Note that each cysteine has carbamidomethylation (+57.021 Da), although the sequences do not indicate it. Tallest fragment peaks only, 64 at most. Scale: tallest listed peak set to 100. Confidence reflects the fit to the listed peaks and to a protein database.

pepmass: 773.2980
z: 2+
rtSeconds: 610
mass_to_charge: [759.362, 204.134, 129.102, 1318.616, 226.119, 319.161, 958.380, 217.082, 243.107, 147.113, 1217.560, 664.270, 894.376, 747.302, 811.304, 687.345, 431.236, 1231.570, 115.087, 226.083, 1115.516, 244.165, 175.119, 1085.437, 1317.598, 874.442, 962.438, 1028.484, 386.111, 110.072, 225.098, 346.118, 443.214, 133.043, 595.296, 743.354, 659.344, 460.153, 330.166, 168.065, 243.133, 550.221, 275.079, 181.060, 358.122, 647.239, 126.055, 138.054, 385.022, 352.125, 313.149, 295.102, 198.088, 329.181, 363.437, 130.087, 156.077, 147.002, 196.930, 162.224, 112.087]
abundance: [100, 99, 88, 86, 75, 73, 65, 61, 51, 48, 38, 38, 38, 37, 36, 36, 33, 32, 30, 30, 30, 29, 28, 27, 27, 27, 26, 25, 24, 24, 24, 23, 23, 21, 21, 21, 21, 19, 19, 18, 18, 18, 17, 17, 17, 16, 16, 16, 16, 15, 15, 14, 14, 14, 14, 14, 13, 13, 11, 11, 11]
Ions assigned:
ion	m/z
y(1) +K	147.11
y(2) +G	204.13
y(3) +D	319.16
y(5) +CA	550.22
y(6) +N	664.27
y(7) +M(+15.99)	811.30
y(8) +F	958.38
b(2) +QN	243.11
b(4) +CG	460.15
y(1)-H2O	129.10
y(1)-NH3	130.09
y(6)-NH3	647.24
y(7)-CH4SO	747.30
y(8)-CH4SO	894.38
b(2)-H2O	225.10
b(2)-NH3	226.08
b(3)-NH3	386.11
int. CGQ	346.12
imm(C(cam))	133.04
Ranked matches: {"QNCGQFM(+15.99)NCADGK": "99%"}
PTMs: oxidation on M7; Formula: C59H92N20O23S3; Calculated monoisotopic mass: 1544.5806 Da; Mass error: +0.5 ppm; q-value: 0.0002; Taxon: Apis mellifera

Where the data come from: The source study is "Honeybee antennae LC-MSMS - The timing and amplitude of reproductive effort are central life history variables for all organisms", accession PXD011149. Origin (species): Apis mellifera. The protease here was trypsin. Data were collected on Q Exactive.